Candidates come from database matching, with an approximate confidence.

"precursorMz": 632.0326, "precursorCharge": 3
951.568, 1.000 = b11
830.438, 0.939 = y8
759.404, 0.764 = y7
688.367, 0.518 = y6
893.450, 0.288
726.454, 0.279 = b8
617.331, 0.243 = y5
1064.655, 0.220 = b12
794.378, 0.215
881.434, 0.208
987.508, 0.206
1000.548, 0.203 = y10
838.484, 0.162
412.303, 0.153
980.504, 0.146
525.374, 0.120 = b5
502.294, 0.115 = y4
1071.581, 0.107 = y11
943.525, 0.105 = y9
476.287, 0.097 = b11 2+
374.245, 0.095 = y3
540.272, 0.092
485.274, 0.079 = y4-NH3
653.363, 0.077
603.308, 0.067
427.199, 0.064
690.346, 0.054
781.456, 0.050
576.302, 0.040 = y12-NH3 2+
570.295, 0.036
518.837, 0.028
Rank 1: KVAIIGSGPAGLAAADQLNK
Conf.: very strong
Molecular formula: C83H144N24O26
Explained intensity: 73%
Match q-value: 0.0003
Precursor neutral mass: 1893.076 Da

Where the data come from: The analysed material came from Arabidopsis thaliana. The study asks how loss of ABC1 atypical kinases changes the protein composition of chloroplast plastoglobules and thylakoids in Arabidopsis. Wild type and null mutants abc1k1, abc1k3 and abc1k6 were grown on soil, and plastoglobule and thylakoid proteins were separated on two gels (biological replicates). Each lane was cut into gel slices and analysed by label-free LC-MS/MS. The sample: strain: Col-0; time: 2.5 weeks growth; medium: soil, 16 hour photoperiod. For digestion, trypsin was used. MS/MS acquired on Q Exactive.